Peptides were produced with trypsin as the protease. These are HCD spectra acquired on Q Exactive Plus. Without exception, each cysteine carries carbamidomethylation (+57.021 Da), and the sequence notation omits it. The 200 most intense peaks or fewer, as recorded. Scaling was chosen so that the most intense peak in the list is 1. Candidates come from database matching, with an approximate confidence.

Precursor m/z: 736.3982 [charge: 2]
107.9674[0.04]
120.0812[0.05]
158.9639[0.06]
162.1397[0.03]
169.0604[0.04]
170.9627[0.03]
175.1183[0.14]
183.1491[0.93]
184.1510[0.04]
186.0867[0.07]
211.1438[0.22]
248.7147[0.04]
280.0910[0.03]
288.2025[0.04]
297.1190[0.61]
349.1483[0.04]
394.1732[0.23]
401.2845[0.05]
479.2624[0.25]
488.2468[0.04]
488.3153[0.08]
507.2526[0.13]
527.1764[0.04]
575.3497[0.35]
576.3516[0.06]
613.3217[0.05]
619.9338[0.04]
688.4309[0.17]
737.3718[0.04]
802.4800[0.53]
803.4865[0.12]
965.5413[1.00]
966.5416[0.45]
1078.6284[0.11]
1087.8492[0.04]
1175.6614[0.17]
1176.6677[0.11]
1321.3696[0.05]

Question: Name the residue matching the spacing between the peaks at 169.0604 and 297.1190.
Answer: A residue mass of 128.0586, that of glutamine (Q), matches the observed gap of 128.0586.

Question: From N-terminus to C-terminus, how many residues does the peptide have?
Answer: A total of 13 residues.

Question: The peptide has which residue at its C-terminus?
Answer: Arginine, R.

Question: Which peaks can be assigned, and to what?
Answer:
175.1183	y1 +R
288.2025	y2 +L
401.2845	y3 +L
488.3153	y4 +S
575.3497	y5 +S
688.4309	y6 +I
802.4800	y7 +N
965.5413	y8 +Y
1078.6284	y9 +I
1175.6614	y10 +P
169.0604	b2 +[Gln->pyro-Glu]-QG
297.1190	b3 +Q
394.1732	b4 +P
507.2526	b5 +I
280.0910	b3-NH3
479.2624	a5
183.1491	internal-PI-CO
186.0867	internal-GQ
211.1438	internal-PI
488.2468	internal-PIYN
184.1510	internal-PI-CO 13C
576.3516	y5 13C
803.4865	y7 13C
966.5416	y8 13C
1176.6677	y10 13C

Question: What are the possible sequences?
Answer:
1. [Gln->pyro-Glu]-QGQPIYNISSLLR	high